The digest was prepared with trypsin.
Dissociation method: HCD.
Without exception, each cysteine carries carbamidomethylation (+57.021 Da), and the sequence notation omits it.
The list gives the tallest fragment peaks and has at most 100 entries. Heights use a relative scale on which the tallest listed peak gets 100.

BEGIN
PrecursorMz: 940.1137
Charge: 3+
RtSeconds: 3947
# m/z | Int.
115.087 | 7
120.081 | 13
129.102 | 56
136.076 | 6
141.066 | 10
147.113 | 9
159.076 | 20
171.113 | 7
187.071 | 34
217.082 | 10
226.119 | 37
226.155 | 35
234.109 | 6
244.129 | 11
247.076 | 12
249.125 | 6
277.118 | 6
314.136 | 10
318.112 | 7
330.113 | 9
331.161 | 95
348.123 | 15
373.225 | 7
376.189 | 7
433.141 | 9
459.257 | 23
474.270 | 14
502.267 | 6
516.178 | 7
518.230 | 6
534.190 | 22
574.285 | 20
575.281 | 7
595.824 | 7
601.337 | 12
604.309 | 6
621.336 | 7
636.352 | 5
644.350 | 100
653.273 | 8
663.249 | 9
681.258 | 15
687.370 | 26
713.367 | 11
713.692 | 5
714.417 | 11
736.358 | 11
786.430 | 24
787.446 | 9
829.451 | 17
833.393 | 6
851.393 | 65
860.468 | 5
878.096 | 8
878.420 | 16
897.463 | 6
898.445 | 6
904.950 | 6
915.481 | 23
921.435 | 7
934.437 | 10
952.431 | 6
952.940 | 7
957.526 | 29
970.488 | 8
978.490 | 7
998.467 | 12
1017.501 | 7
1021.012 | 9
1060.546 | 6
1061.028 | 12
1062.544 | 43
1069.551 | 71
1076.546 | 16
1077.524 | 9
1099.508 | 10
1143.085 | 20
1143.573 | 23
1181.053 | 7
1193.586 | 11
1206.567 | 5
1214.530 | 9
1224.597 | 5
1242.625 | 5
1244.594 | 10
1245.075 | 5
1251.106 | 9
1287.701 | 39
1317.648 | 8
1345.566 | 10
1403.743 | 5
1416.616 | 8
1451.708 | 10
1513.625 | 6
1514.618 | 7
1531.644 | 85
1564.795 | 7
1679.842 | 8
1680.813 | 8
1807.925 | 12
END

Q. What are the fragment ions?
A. 120.08 (F immonium); 159.08 (a2); 187.07 (b2); 217.08 (y2-NH3); 226.12 (internal-PQ); 226.16 (internal-PK); 234.11 (y2); 244.13 (internal-DK); 247.08 (internal-MD); 249.13 (internal-TF); 277.12 (internal-FE); 314.14 (y3-NH3); 318.11 (b3); 330.11 (internal-MDT-H2O); 331.16 (y3); 348.12 (internal-MDT); 373.23 (internal-PKF); 376.19 (internal-FEV); 433.14 (b4); 459.26 (y4); 474.27 (internal-PTFK); 502.27 (internal-PKFE); 516.18 (b5-H2O); 534.19 (b5); 574.29 (y5); 595.82 (y10++); 601.34 (internal-PKFEV); 621.34 (internal-PTFKF); 644.35 (y11++); 663.25 (b6-H2O); 681.26 (b6); 687.37 (y6); 714.42 (internal-PKFEVI); 786.43 (y7); 878.10 (y22+++); 897.46 (y8-H2O); 898.45 (y8-NH3); 915.48 (y8); 934.44 (precursor-NH3+++); 952.43 (b16++); 952.94 (b16++ iso1); 970.49 (y16++); 1021.01 (y17++); 1060.55 (y18-H2O++); 1061.03 (y18-NH3++); 1062.54 (y9); 1069.55 (y18++); 1143.09 (y19++); 1193.59 (y20++); 1242.63 (y21-NH3++); 1244.59 (b21++); 1251.11 (y21++); 1287.70 (y11); 1416.62 (b12); 1513.63 (b13-H2O); 1514.62 (b13-NH3); 1531.64 (b13)

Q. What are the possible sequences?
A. GEMDTFPTFKFDDPKFEVIDKPQS [99%]